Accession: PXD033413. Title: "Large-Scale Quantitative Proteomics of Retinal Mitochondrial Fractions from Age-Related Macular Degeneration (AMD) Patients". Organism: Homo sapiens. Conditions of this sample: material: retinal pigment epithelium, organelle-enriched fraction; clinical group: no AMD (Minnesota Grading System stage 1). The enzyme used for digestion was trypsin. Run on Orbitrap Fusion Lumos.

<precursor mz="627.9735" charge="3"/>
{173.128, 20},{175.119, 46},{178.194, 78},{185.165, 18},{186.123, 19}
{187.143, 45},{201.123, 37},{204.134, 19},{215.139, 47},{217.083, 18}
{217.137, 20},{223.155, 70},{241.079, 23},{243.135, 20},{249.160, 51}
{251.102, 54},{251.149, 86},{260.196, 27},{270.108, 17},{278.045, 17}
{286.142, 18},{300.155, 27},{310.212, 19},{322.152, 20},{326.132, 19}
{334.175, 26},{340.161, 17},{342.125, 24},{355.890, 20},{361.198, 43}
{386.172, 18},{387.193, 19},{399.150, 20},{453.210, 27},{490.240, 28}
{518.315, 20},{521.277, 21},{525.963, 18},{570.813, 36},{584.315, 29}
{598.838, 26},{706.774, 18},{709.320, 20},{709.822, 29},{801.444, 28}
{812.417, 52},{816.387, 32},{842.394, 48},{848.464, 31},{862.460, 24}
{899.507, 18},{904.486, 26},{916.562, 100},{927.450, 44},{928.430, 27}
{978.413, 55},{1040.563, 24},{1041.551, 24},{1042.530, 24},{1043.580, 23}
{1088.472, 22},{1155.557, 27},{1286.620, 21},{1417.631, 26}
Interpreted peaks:
175.119 y1 +R
361.198 y2 +W
490.240 y3 +E
812.417 y6 +GKH
927.450 y7 +D
1155.557 y9 +DI
1417.631 y11 +MM
709.320 y11++
816.387 y13++ +TI
251.149 b2 +HL
842.394 b7
223.155 a2
286.142 int(IDG)
709.822 y11++ isotope
Top hit: HLTIMMDIDGKHEWR
Chance of being right: 99%
Close rivals: n/a
PTMs: none; Monoisotopic mass: 1880.9026 Da; Share of listed intensity explained: 29%; Backbone bonds with an ion: 9 of 14; Source protein: VIP36-like protein (LMAN2L, Q9H0V9); Observed mass: 1880.899 Da